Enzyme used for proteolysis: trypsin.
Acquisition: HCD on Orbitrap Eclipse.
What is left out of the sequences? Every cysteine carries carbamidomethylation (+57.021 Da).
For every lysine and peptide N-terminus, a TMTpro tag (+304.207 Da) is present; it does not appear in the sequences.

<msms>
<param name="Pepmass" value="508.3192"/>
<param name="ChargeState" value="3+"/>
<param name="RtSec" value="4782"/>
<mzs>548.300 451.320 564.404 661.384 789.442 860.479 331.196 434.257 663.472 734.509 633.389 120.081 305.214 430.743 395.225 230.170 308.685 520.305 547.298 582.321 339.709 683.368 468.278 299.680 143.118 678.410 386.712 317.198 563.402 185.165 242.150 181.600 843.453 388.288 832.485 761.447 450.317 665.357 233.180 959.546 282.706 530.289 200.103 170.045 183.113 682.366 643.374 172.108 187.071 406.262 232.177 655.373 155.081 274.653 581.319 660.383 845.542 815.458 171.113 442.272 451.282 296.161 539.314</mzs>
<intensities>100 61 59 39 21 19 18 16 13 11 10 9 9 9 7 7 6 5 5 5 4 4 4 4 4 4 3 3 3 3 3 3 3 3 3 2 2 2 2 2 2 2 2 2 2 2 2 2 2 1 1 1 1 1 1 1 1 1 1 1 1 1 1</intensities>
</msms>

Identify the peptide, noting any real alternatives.
ENLQAVLK
P(correct): 0.99

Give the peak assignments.
451.320 y1, 564.404 y2, 282.706 y2++, 663.472 y3, 734.509 y4, 434.257 b1, 548.300 b2, 661.384 b3, 789.442 b4, 860.479 b5, 959.546 b6, 845.542 y5-NH3, 530.289 b2-H2O, 643.374 b3-H2O, 843.453 b5-NH3, 406.262 a1, 520.305 a2, 633.389 a3, 761.447 a4, 832.485 a5, 143.118 internal AV-CO, 171.113 internal AV, 172.108 internal QA-CO, 200.103 internal QA, 242.150 internal LQ, 305.214 tag ion

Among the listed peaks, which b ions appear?
b1, b2, b3, b4, b5 and b6.

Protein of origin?
Acylcarnitine hydrolase (Ces2c, Q91WG0), residues 368 to 375; number of other genes with the same peptide: 2.